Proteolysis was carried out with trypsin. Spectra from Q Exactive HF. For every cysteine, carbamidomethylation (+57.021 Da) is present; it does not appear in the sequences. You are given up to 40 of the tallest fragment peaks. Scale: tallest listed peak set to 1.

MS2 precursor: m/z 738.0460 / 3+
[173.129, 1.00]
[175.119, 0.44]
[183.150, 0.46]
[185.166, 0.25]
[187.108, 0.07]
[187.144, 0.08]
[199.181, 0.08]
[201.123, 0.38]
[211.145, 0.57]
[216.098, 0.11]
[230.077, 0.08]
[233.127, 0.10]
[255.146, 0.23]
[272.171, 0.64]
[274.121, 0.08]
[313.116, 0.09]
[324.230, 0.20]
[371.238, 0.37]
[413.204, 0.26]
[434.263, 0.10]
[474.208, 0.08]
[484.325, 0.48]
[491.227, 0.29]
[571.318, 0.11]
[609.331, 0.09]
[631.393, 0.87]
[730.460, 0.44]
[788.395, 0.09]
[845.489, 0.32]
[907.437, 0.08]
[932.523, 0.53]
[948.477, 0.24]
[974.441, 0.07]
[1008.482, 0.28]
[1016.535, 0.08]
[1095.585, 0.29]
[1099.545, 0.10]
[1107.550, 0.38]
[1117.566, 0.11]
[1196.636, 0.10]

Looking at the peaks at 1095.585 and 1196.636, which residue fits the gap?
The distance between the peaks is 101.051, which fits the residue mass of threonine (T), 101.048.

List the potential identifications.
FSGAQPTVDLTYSDVFLVPR
Posterior probability: 99%

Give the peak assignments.
173.129 internal TV-CO, 175.119 y_1+, 201.123 internal TV, 216.098 internal SGA, 255.146 y_2-NH3+, 272.171 y_2+, 274.121 b_3-H2O+, 371.238 y_3+, 413.204 internal PTVD, 484.325 y_4+, 491.227 b_5+, 631.393 y_5+, 730.460 y_6+, 788.395 b_8+, 845.489 y_7+, 932.523 y_8+, 1095.585 y_9+, 1099.545 b_11-H2O+, 1117.566 b_11+, 1196.636 y_10+

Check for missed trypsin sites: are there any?
No.

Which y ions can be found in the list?
y1, y2, y3, y4, y5, y6, y7, y8, y9 and y10.

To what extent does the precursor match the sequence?
The mass error is -2.3 ppm, as the calculated m/z is 738.0477.